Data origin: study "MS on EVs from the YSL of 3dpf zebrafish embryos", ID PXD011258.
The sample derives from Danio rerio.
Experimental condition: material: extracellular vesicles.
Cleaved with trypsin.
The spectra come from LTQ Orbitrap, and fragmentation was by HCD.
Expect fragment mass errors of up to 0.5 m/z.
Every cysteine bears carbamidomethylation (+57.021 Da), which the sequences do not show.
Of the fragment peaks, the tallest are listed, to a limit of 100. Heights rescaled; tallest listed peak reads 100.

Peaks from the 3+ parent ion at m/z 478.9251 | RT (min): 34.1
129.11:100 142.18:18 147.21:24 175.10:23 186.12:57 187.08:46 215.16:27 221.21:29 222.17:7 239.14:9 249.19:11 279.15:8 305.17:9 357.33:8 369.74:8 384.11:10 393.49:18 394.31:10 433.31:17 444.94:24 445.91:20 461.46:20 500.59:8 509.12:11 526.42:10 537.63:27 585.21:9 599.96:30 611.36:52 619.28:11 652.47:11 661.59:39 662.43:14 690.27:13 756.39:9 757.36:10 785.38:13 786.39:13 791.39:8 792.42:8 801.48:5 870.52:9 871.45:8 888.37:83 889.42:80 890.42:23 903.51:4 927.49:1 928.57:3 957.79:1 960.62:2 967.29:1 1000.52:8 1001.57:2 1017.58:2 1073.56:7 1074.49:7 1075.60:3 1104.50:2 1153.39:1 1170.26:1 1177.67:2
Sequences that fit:
* ITFGKPTAGEGASAK	0.99
Elemental formula: C63H103N17O21 | Mass error: +1.4 ppm | Source protein: Mannosyl-oligosaccharide glucosidase isoform X1 (mogs, A0AC58JCS0) | Protein positions: 239-253 | Organism: Danio rerio | Precursor neutral mass: 1433.753 Da
Ions assigned:
mz,ion
147.21,y1 +K
305.17,y3 +SA
433.31,y5 +GA
619.28,y7 +GE
690.27,y8 +A
791.39,y9 +T
888.37,y10 +P
444.94,y10++
509.12,y11++ +K
1073.56,y12 +G
537.63,y12++
661.59,y14++ +TF
215.16,b2 +IT
129.11,y1-H2O
652.47,y14-H2O++